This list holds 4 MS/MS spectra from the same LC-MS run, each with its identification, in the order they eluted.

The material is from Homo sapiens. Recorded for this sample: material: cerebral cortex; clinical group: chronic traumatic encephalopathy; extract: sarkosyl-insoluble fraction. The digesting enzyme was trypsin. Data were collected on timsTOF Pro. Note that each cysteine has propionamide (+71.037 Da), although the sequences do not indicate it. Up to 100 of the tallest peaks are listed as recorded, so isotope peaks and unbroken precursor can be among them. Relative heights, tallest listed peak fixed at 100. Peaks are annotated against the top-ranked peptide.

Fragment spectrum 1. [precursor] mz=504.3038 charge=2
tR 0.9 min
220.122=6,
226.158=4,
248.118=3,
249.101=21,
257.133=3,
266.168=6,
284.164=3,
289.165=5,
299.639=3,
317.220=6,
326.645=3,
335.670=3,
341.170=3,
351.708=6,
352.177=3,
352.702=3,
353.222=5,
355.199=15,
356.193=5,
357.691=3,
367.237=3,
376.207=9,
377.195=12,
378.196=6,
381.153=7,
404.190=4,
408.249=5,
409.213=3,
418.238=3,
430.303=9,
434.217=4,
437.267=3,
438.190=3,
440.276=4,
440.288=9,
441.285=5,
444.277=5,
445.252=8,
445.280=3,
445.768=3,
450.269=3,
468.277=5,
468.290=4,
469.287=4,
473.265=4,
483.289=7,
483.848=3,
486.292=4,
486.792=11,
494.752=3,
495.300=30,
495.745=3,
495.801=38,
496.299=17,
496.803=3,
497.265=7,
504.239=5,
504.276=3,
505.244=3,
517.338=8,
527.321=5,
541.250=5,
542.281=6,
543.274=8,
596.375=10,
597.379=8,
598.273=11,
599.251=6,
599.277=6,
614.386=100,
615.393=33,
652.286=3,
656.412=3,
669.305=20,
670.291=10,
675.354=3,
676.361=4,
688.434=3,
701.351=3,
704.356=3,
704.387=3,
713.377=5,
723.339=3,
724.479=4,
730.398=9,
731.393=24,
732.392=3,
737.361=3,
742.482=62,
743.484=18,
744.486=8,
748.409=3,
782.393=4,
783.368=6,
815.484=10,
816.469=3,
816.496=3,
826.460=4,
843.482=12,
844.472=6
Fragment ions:
248.118 b2-18
249.101 b2-17
317.220 y3
355.199 int. PSLG
376.207 b3-18
377.195 b3-17
378.196 b3-17 isotope
430.303 y4
440.276 y8(2+)
473.265 b4-18
495.300 precursor-18(2+)
517.338 y5
596.375 y6-18
597.379 y6-18 isotope
614.386 y6
615.393 y6 isotope
724.479 y7-18
730.398 b7-18
731.393 b7-17
732.392 b7-17 isotope
742.482 y7
743.484 y7 isotope
744.486 y7 2nd isotope
748.409 b7
843.482 b8-18
844.472 b8-17
Shortlist:
* QHKPSLGIK (confidence 0.99)

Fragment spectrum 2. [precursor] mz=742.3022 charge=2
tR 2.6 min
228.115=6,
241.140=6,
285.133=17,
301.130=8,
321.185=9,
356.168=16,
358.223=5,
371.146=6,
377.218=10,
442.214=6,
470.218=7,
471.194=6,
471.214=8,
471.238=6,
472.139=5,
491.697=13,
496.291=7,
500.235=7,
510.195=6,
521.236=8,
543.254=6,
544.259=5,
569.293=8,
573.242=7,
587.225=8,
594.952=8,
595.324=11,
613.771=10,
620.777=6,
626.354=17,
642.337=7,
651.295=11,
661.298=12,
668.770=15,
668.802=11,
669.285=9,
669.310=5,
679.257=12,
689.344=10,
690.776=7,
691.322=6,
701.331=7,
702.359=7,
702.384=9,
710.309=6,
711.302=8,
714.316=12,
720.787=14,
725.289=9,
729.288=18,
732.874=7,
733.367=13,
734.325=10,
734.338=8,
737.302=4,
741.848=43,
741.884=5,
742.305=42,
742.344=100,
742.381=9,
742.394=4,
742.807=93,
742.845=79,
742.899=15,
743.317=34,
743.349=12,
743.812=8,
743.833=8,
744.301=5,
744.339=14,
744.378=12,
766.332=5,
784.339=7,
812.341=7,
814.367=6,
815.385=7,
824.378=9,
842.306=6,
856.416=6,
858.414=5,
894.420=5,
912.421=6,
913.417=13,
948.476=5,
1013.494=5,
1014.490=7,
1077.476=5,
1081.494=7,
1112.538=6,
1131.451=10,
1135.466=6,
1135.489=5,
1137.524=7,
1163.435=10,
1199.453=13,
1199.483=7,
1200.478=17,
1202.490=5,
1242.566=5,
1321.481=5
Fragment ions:
285.133 b2
356.168 b3
471.194 b4
668.770 y12(2+)
710.309 precursor-64(2+)
729.288 b6
737.302 y7-18
742.305 precursor(2+)
1163.435 b10
1199.483 y11
Shortlist:
* FHADEEM(ox)EGTSSK (confidence 0.90)

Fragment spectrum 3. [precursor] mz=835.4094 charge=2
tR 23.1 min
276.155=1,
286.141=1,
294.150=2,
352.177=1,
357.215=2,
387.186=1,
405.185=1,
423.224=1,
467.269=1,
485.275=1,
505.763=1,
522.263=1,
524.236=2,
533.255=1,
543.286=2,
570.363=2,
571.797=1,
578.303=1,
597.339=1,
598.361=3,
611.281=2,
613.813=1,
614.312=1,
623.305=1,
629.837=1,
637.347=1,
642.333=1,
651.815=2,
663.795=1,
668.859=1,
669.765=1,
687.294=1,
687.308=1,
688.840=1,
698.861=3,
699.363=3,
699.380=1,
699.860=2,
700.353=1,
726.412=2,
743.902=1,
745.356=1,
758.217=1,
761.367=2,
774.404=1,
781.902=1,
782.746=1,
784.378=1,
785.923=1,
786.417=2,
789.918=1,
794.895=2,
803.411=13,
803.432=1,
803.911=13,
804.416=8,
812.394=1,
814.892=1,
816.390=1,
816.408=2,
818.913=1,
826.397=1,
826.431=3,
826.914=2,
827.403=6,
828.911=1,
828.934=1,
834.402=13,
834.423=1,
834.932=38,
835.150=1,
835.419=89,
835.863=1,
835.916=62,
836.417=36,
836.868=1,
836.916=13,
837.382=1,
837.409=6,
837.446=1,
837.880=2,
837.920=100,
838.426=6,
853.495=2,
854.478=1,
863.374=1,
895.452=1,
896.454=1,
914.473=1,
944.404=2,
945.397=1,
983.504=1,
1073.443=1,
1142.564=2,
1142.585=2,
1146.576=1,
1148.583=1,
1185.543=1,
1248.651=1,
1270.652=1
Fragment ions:
294.150 y2
357.215 b3
405.185 y3-18
467.269 b4-18
485.275 b4
524.236 y4
570.363 a5
598.361 b5
623.305 y5-64
687.308 y5
688.840 b11(2+)
726.412 b6
803.411 precursor-64(2+)
803.911 precursor-64(2+) isotope
804.416 precursor-64(2+) 2nd isotope
826.397 precursor-18(2+)
826.914 precursor-17(2+)
837.446 b7-17
854.478 b7
944.404 y7
983.504 b8
1146.576 b9
1185.543 y9
Shortlist:
* KVEQLQQEYTEM(ox)K (confidence 0.90)

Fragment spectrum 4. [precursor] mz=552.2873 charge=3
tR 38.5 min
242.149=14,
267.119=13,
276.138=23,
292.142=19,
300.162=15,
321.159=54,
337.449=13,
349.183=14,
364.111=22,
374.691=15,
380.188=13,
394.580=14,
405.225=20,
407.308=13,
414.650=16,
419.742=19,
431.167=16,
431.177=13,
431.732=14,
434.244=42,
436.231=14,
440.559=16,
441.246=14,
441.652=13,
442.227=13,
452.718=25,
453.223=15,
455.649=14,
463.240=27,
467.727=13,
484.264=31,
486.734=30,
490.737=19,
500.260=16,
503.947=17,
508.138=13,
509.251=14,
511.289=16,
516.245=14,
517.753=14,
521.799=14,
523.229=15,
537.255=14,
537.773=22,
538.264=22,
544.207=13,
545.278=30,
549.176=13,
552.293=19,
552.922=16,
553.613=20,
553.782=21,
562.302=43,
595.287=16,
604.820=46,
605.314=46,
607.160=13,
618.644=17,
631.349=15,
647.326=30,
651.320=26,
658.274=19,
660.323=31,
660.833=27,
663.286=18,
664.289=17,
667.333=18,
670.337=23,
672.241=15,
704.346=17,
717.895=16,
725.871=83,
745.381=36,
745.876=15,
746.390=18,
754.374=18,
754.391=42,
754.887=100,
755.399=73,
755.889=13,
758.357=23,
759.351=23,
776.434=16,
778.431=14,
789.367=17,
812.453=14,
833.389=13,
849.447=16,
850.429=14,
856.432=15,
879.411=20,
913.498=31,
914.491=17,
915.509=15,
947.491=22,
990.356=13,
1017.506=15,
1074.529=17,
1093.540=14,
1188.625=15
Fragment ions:
321.159 y2
434.244 y3
484.264 y8-17(2+)
490.737 b9(2+)
516.245 b5-18
538.264 b10-18(2+)
545.278 y4-17
562.302 y4
604.820 y10(2+)
660.323 y11-18(2+)
660.833 y11-17(2+)
725.871 y12(2+)
745.381 y13-18(2+)
745.876 y13-18(2+) isotope
754.391 y13(2+)
776.434 y6
879.411 b8
913.498 y7
1093.540 b10
Shortlist:
* FGLESHAHTIQICK (confidence 0.99)